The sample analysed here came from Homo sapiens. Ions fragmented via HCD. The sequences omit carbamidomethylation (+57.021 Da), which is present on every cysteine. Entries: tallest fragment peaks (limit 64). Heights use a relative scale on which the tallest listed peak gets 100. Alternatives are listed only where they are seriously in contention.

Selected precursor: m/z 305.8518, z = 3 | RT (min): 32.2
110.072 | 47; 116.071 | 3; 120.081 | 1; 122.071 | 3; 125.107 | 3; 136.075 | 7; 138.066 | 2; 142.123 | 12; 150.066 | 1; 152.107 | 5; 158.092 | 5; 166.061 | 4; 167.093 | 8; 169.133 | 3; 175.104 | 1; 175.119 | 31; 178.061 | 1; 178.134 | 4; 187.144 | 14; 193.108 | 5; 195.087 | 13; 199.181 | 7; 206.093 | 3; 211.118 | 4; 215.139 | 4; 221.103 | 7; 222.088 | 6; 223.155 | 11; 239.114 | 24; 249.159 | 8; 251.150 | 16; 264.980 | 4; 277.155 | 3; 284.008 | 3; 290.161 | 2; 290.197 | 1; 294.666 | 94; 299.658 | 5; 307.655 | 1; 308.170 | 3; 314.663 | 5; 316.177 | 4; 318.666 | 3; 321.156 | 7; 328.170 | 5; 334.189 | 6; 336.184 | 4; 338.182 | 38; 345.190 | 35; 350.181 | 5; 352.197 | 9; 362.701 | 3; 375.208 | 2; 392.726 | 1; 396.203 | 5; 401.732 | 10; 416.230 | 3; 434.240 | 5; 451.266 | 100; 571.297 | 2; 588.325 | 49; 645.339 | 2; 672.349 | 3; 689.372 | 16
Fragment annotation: y1+ +R (175.12), y2+ +Y (338.18), y3+ +L (451.27), y4+ +H (588.33), y4++ (294.67), y5+ +T (689.37), y5++ (345.19), y6++ +L (401.73), y1-NH3+ (158.09), y2-NH3+ (321.16), y3-NH3+ (434.24), y4-NH3+ (571.30), y5-NH3+ (672.35), y5-H2O++ (336.18), y6-H2O++ (392.73), a2+ (199.18), LT-CO internal (187.14), TH-CO internal (211.12), LT internal (215.14), TH-H2O internal (221.10), HL-CO internal (223.16), TH internal (239.11), LY-CO internal (249.16), HL internal (251.15), LY internal (277.16), LTH-H2O internal (334.19), LTH internal (352.20), imm H (110.07), imm Y (136.08)
Proposed peptides:
#1 ILTHLYR: confident, 99%
Elemental formula: C43H70N12O10
Calculated mass: 914.5338 Da
Mass error: -0.2 ppm
Share of listed intensity explained: 81%
Cleavages seen: 6 of 6
Organism: Homo sapiens
Order not fixed by the main ion series: none